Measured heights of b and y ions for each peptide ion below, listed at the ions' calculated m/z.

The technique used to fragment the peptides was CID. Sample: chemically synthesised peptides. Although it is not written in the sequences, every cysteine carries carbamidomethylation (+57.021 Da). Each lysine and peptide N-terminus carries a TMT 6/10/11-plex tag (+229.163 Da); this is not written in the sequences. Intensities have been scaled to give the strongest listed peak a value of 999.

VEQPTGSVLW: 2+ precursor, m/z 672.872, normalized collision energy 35
picco 205.097: 103 y1+
picco 318.181: 551 y2+
picco 417.250: 34 y3+
picco 458.281: 103 b2+
picco 504.282: 34 y4+
picco 561.303: 172 y5+
picco 586.340: 276 b3+
picco 759.404: 138 y7+
picco 784.440: 138 b5+
picco 841.462: 34 b6+
picco 887.462: 34 y8+
picco 928.494: 138 b7+
picco 1027.562: 999 b8+
picco 1140.646: 276 b9+

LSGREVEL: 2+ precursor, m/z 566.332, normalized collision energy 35
picco 351.693: 30 y6++
picco 386.729: 30 b5++
picco 436.264: 250 b6++
picco 487.308: 110 b3+
picco 489.255: 10 y4+
picco 500.785: 999 b7++
picco 702.378: 10 y6+
picco 772.451: 20 b5+
picco 871.520: 90 b6+
picco 1000.562: 20 b7+

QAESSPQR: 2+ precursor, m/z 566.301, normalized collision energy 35
picco 175.119: 200 y1+
picco 244.135: 20 y4++
picco 303.178: 50 y2+
picco 358.229: 430 b1+
picco 387.691: 20 y7++
picco 400.230: 170 y3+
picco 429.266: 280 b2+
picco 487.262: 130 y4+
picco 574.294: 549 y5+
picco 645.341: 150 b4+
picco 703.337: 150 y6+
picco 732.373: 999 b5+
picco 774.374: 769 y7+
picco 829.425: 30 b6+
picco 957.484: 410 b7+